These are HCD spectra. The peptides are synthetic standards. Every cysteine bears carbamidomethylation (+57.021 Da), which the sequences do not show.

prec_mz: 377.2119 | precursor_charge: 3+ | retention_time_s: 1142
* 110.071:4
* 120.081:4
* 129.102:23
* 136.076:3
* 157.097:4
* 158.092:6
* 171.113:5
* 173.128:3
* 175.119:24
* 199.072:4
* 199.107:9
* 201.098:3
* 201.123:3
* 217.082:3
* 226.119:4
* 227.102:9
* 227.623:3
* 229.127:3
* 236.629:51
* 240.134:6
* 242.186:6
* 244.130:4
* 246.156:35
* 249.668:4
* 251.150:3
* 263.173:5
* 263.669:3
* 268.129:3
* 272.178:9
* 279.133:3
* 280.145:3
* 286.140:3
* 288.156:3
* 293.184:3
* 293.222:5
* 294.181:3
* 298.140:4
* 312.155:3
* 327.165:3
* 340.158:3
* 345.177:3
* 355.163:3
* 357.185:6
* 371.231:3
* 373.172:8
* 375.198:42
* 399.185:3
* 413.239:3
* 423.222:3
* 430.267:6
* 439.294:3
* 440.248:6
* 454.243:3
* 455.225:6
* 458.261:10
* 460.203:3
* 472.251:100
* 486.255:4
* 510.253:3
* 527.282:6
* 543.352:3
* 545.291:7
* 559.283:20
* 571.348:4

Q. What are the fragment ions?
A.
mz,ion
175.119,y1
246.156,y2
375.198,y3
472.251,y4
236.629,y4++
559.283,y5
280.145,y5++
242.186,b2
371.231,b3
458.261,b4
571.348,b5
158.092,y1-NH3
229.127,y2-NH3
357.185,y3-H2O
454.243,y4-H2O
455.225,y4-NH3
227.623,y4-H2O++
440.248,b4-H2O
430.267,a4
543.352,a5
173.128,int. SI-CO
199.072,int. ES-H2O
199.107,int. PE-CO
201.123,int. SI
217.082,int. ES
227.102,int. PE
288.156,int. SIS
298.140,int. PEA
327.165,int. KES-H2O
345.177,int. KES

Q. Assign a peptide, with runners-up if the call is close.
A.
1. LKESISPEAR	0.98

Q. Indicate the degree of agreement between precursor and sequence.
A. Against the calculated m/z of 377.2119, the error is 0.0 ppm.

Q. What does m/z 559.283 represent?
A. You are looking at y5 at m/z 559.283, which corresponds to the last 5 residues (SPEAR), charge 1+.